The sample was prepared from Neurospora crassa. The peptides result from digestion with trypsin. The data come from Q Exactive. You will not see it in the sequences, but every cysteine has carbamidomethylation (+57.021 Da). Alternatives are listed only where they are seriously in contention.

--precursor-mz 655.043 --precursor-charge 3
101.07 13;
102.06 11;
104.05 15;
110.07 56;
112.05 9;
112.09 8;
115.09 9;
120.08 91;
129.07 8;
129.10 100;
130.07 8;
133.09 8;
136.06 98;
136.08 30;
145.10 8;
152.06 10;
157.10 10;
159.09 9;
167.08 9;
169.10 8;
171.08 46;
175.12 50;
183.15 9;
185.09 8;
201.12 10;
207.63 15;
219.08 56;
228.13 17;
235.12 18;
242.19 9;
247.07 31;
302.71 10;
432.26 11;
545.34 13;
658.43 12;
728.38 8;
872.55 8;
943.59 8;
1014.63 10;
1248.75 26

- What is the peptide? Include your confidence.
  DMAGVLKPHAATLLIGSIR (99%)

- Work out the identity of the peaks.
  - 219.08: a2
- 110.07: imm H
- 175.12: y1
- 247.07: b2
- 1248.75: y12
- 228.13: internal AGV
- 104.05: imm M
- 207.63: y4-H2O 2+
- 545.34: y5
- 658.43: y6
- 432.26: y4
- 1014.63: y10
- 872.55: y8
- 112.09: imm R-NH3
- 943.59: y9

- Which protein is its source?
  Pyruvate carboxylase (suc, Q7SHV6), residues 753 to 771.

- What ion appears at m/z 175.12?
  That peak, m/z 175.12, is y1: the last residue (R), charge 1+.

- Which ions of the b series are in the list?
  b2.

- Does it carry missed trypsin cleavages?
  No site was missed.